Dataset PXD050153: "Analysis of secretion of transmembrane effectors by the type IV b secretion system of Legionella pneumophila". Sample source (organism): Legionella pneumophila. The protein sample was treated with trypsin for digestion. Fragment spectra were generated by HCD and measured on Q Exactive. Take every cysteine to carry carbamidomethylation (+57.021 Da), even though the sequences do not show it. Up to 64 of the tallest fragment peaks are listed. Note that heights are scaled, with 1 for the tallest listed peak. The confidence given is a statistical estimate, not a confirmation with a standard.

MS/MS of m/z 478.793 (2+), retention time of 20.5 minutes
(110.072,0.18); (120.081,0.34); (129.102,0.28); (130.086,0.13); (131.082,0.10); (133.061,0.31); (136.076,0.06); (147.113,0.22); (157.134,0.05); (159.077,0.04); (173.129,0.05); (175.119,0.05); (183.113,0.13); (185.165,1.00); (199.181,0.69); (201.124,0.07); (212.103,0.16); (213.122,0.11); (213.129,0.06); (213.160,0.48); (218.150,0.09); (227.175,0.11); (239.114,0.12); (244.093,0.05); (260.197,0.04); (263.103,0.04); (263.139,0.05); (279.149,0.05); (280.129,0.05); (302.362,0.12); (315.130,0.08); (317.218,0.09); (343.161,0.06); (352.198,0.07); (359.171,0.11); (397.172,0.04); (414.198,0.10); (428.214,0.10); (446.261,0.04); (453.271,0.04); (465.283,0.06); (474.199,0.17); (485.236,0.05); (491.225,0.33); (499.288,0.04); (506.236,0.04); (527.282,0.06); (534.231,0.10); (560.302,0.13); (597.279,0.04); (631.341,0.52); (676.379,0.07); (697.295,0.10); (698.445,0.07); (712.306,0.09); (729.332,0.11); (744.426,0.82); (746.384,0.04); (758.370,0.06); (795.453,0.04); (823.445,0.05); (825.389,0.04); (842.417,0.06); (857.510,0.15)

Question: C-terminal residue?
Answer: Lysine, K.

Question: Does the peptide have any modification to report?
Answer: No, none to report.

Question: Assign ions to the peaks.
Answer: y1 147.113, y2 218.150, y3 317.218, y4 446.261, y5 560.302, y6 631.341, y7 744.426, y8 857.510, b2 213.160, y1-H2O 129.102, y1-NH3 130.086, y2-NH3 201.124, a2 185.165, internal LI-CO 199.181, internal LI 227.175, internal NE 244.093, internal ANE 315.130, internal NEV 343.161, internal ANEV 414.198, internal IANE 428.214

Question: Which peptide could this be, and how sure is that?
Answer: VLIANEVAK (0.99)

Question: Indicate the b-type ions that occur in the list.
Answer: b2.

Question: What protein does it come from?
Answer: Probable alginate O-acetylase (JBK99_06085, A0A378KJX6), residues 202 to 210; number of other genes with the same peptide: 4.

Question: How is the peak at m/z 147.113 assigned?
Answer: The peak at m/z 147.113 is y1: the last residue (K), charge 1+.